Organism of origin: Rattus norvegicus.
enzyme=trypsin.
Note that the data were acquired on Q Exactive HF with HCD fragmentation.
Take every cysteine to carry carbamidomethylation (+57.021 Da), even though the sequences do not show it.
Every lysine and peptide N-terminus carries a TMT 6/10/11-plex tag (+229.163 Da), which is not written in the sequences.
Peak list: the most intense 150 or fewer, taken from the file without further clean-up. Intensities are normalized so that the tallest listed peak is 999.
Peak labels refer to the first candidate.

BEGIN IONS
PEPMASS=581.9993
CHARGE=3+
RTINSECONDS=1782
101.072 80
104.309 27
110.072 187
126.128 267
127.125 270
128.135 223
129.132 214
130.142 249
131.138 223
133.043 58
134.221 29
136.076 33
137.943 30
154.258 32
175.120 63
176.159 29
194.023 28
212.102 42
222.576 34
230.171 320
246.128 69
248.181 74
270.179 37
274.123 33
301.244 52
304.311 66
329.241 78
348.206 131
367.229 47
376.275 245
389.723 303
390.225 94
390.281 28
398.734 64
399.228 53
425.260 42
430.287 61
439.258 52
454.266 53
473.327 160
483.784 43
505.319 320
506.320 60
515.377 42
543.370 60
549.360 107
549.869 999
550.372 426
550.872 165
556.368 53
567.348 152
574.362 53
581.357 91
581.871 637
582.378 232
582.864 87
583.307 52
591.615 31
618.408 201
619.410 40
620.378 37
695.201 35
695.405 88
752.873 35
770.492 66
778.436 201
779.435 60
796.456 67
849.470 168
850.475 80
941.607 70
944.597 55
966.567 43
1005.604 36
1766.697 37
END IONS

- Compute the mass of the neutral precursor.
  The expression (m/z − 1.00728) × 3 evaluates to 1742.976 Da.

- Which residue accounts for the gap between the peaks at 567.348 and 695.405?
  Spacing 128.057 -> glutamine (Q), residue mass 128.059.

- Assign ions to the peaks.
  101.072 immonium Q, 110.072 immonium H, 126.128 tag reporter, 127.125 tag reporter, 128.135 tag reporter, 129.132 tag reporter, 130.142 tag reporter, 131.138 tag reporter, 133.043 immonium C(cam), 230.171 tag ion, 246.128 int CL-CO, 274.123 int CL, 348.206 b4++, 367.229 b1, 376.275 y1, 389.723 y4++, 390.225 y4++ iso1, 398.734 b5++, 439.258 b6-H2O++, 454.266 b2, 483.784 b7++, 505.319 y2, 506.320 y2 iso1, 567.348 b3, 618.408 y3, 619.410 y3 iso1, 695.405 b4, 778.436 y4, 779.435 y4 iso1, 796.456 b5, 849.470 y5, 850.475 y5 iso1, 966.567 b7

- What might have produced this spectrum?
  HSLQTVACLEK
Probability correct: 99%

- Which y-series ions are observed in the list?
  y1, y2, y3, y4 and y5.